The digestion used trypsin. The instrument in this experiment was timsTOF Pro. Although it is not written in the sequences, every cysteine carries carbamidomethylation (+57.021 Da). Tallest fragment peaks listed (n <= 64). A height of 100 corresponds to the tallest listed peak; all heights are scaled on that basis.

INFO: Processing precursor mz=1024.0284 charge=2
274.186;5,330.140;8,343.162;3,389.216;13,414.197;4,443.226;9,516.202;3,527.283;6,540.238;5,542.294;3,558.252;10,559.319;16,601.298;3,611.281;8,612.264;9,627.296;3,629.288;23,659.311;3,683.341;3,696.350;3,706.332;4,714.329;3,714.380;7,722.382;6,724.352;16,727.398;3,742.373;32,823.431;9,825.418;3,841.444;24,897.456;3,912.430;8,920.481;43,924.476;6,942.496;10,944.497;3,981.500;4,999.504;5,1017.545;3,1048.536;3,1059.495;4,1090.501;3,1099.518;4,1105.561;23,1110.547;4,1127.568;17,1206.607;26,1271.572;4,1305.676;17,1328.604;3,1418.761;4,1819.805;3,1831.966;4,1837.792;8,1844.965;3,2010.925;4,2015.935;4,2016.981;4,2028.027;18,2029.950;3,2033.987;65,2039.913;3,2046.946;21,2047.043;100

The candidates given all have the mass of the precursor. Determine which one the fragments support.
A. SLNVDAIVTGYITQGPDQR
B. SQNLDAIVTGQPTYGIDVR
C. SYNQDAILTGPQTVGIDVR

Which one? B, SQNLDAIVTGQPTYGIDVR.

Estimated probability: 99%
Fragment ions:
274.186 → y(2)
330.140 → b(3)
343.162 → internal-NLD
389.216 → y(3)
414.197 → internal-NLDA
443.226 → b(4)
540.238 → b(5)-H2O
542.294 → y(5)-NH3
558.252 → b(5)
559.319 → y(5)
611.281 → b(6)-H2O
612.264 → b(6)-NH3
629.288 → b(6)
714.380 → a(7)
722.382 → y(6)
742.373 → b(7)
823.431 → y(7)
841.444 → b(8)
920.481 → y(8)
924.476 → b(9)-H2O
942.496 → b(9)
981.500 → b(10)-H2O
999.504 → b(10)
1048.536 → y(9)
1105.561 → y(10)
1110.547 → b(11)-NH3
1127.568 → b(11)
1206.607 → y(11)
1305.676 → y(12)
1418.761 → y(13)
1831.966 → y(17)
2047.043 → prec